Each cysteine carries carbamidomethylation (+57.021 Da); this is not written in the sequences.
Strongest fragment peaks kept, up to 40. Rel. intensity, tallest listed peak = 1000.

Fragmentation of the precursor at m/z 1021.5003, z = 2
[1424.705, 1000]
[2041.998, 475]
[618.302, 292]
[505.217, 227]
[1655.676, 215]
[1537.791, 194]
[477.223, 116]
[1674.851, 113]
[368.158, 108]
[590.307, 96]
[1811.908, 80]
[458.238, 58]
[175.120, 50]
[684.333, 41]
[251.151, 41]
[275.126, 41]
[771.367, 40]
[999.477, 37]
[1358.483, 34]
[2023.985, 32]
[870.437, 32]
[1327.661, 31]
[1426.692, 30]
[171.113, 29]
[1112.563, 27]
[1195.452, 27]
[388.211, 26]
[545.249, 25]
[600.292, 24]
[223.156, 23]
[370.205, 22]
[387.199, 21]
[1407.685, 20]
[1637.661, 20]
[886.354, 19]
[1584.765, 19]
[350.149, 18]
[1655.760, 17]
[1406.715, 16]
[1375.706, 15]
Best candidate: TEHHLPSQLEVSPEAPDR
Probability: 0.99
Modified residues: none
Backbone bonds with an ion: 13 of 17
Source protein: Fructose-1,6-bisphosphatase (glpX, A0ABY3YZG8)
Residues: 2-19
Explained peaks: 1424.705 [y13], 2041.998 [precursor], 618.302 [b5], 505.217 [b4], 1537.791 [y14], 477.223 [a4], 1674.851 [y15], 368.158 [b3], 590.307 [a5], 1811.908 [y16], 458.238 [y4], 175.120 [y1], 684.333 [y6], 251.151 [int HL], 275.126 [int HH], 771.367 [y7], 999.477 [y9], 870.437 [y8], 1327.661 [y12], 1112.563 [y10], 388.211 [int HHL], 600.292 [b5-H2O], 223.156 [int HL-CO], 387.199 [y3], 1407.685 [y13-NH3], 1584.765 [b14], 350.149 [b3-H2O]

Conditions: Source species: Streptomyces rimosus subsp. rimosus. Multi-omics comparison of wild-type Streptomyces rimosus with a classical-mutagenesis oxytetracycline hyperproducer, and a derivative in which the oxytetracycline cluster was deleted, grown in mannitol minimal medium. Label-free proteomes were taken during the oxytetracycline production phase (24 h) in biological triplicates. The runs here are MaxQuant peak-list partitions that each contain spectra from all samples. Peptides were produced with trypsin as the protease. Note that the instrument was Q Exactive HF. These are deconvoluted peaks, so an ion of higher charge, the precursor included, can appear at its 1+ m/z.